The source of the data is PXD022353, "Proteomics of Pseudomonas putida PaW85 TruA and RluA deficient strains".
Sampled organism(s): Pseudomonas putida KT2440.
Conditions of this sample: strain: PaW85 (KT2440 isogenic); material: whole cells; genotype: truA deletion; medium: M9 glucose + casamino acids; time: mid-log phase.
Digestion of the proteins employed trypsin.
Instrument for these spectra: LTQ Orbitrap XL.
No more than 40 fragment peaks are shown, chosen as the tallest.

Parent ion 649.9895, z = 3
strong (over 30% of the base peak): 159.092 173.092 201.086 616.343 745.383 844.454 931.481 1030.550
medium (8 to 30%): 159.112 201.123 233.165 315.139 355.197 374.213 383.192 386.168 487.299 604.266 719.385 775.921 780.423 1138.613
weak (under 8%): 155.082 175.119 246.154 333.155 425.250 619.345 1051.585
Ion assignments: 931.481 [y8]; 745.383 [y6]; 173.092 [a2]; 616.343 [y5]; 1030.550 [y9]; 201.086 [b2]; 159.092 [immonium W]; 844.454 [y7]; 487.299 [y4]; 374.213 [y3]; 604.266 [b6]; 386.168 [b4]; 175.119 [y1]; 246.154 [y2]; 333.155 [int(NAF)]
Sequence: AENAFAWQVSVEELQAR
Conf.: 99%
Theoretical neutral mass: 1946.9486 Da
Precursor mass error: -1.0 ppm
Cleavages seen: 12 of 16
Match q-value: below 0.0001
Residues whose order the peaks leave open: A1-E2, N3-A4, F5-A6, W7-Q8